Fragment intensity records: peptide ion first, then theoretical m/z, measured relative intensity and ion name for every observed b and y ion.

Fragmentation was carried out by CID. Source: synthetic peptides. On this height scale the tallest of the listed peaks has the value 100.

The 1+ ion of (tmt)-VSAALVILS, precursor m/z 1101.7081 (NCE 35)
> 329.239 1 "b1"
> 416.271 4 "b2"
> 487.308 10 "b3"
> 558.345 30 "b4"
> 671.429 65 "b5"
> 770.497 99 "b6"
> 883.581 100 "b7"
> 996.665 86 "b8"

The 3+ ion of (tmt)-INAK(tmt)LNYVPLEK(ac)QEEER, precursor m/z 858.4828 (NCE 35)
> 304.162 4 "y2"
> 343.254 3 "b1"
> 433.204 2 "y3"
> 443.300 5 "b4(2+)"
> 457.297 2 "b2"
> 499.842 5 "b5(2+)"
> 528.334 2 "b3"
> 556.863 25 "b6(2+)"
> 562.247 2 "y4"
> 600.299 9 "y9(2+)"
> 638.395 87 "b7(2+)"
> 649.833 1 "y10(2+)"
> 687.929 100 "b8(2+)"
> 690.305 3 "y5"
> 736.456 1 "b9(2+)"
> 792.997 6 "b10(2+)"
> 844.928 2 "y13(2+)"
> 860.411 1 "y6"
> 885.592 1 "b4"
> 942.572 3 "b12(2+)"
> 989.453 5 "y7"
> 998.676 2 "b5"
> 1006.601 3 "b13(2+)"
> 1023.557 2 "y14(2+)"
> 1059.076 2 "y15(2+)"
> 1071.122 6 "b14(2+)"
> 1102.537 3 "y8"
> 1112.719 2 "b6"
> 1116.097 12 "y16(2+)"
> 1135.643 8 "b15(2+)"
> 1199.590 74 "y9"
> 1275.782 4 "b7"
> 1298.659 6 "y10"
> 1374.851 11 "b8"
> 1461.722 3 "y11"
> 1575.765 2 "y12"

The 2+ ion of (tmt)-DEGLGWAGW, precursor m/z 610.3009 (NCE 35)
> 205.097 23 "y1"
> 262.119 37 "y2"
> 333.156 47 "y3"
> 345.197 3 "b1"
> 474.240 8 "b2"
> 519.235 12 "y4"
> 531.261 15 "b3"
> 576.257 21 "y5"
> 644.345 43 "b4"
> 689.341 3 "y6"
> 701.367 23 "b5"
> 746.362 4 "y7"
> 875.405 2 "y8"
> 887.446 100 "b6"
> 958.483 77 "b7"
> 1015.505 44 "b8"

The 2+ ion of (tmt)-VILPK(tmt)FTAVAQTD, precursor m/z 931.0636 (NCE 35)
> 329.239 13 "b1"
> 442.323 21 "b2"
> 555.407 25 "b3"
> 578.897 8 "b6(2+)"
> 629.420 17 "b7(2+)"
> 652.460 1 "b4"
> 664.939 48 "b8(2+)"
> 705.341 1 "y7"
> 714.473 80 "b9(2+)"
> 749.992 59 "b10(2+)"
> 814.021 100 "b11(2+)"
> 852.410 2 "y8"
> 864.545 40 "b12(2+)"
> 1009.717 4 "b5"
> 1156.786 4 "b6"
> 1209.668 2 "y9"
> 1257.833 3 "b7"
> 1306.720 39 "y10"
> 1328.871 5 "b8"
> 1419.804 9 "y11"
> 1427.939 7 "b9"
> 1498.976 5 "b10"
> 1532.889 11 "y12"

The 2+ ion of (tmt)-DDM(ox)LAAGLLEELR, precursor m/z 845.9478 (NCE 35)
> 288.203 39 "y2"
> 345.197 67 "b1"
> 415.243 2 "y7(2+)"
> 417.246 16 "y3"
> 450.761 4 "y8(2+)"
> 460.224 100 "b2"
> 486.280 2 "y9(2+)"
> 542.822 16 "y10(2+)"
> 546.288 12 "y4"
> 607.260 12 "b3"
> 616.339 10 "y11(2+)"
> 659.372 14 "y5"
> 673.853 37 "y12(2+)"
> 720.344 12 "b4"
> 772.456 22 "y6"
> 791.381 73 "b5"
> 829.478 59 "y7"
> 862.418 8 "b6"
> 900.515 51 "y8"
> 919.439 18 "b7"
> 971.552 35 "y9"
> 1032.523 27 "b8"
> 1084.636 14 "y10"
> 1145.607 33 "b9"
> 1231.672 53 "y11"
> 1274.650 14 "b10"
> 1346.698 39 "y12"
> 1403.693 45 "b11"
> 1516.777 24 "b12"

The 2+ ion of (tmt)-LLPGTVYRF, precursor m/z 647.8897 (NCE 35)
> 322.187 1 "y2"
> 343.254 52 "b1"
> 420.224 1 "y7(2+)"
> 456.338 62 "b2"
> 485.251 2 "y3"
> 553.391 2 "b3"
> 565.350 27 "b8(2+)"
> 584.319 2 "y4"
> 610.413 3 "b4"
> 685.367 1 "y5"
> 711.460 13 "b5"
> 742.388 4 "y6"
> 810.529 23 "b6"
> 839.441 100 "y7"
> 952.525 35 "y8"
> 973.592 9 "b7"

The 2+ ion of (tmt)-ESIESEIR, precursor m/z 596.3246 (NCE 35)
> 175.119 8 "y1"
> 252.642 2 "y4(2+)"
> 288.203 83 "y2"
> 317.164 1 "y5(2+)"
> 359.213 10 "b1"
> 373.706 4 "y6(2+)"
> 417.246 1 "y3"
> 446.245 4 "b2"
> 504.278 26 "y4"
> 559.329 9 "b3"
> 633.320 3 "y5"
> 688.371 34 "b4"
> 746.404 3 "y6"
> 775.404 10 "b5"
> 833.436 13 "y7"
> 904.446 100 "b6"
> 1017.530 17 "b7"

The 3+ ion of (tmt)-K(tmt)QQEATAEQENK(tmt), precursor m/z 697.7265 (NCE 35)
> 245.663 2 "y2(2+)"
> 294.218 5 "b1(2+)"
> 358.247 4 "b2(2+)"
> 376.276 15 "y1"
> 422.276 8 "b3(2+)"
> 474.253 5 "y6(2+)"
> 486.798 63 "b4(2+)"
> 490.319 62 "y2"
> 522.316 49 "b5(2+)"
> 524.777 2 "y7(2+)"
> 560.296 8 "y8(2+)"
> 572.840 75 "b6(2+)"
> 587.428 8 "b1"
> 608.359 65 "b7(2+)"
> 619.361 54 "y3"
> 672.880 100 "b8(2+)"
> 688.846 70 "y10(2+)"
> 715.487 4 "b2"
> 736.909 85 "b9(2+)"
> 747.420 46 "y4"
> 801.430 65 "b10(2+)"
> 843.545 4 "b3"
> 858.452 45 "b11(2+)"
> 876.462 43 "y5"
> 947.500 34 "y6"
> 972.588 6 "b4"
> 1043.625 9 "b5"
> 1048.547 19 "y7"
> 1119.584 17 "y8"
> 1144.673 4 "b6"
> 1215.710 2 "b7"
> 1248.627 4 "y9"
> 1344.752 4 "b8"
> 1504.744 1 "y11"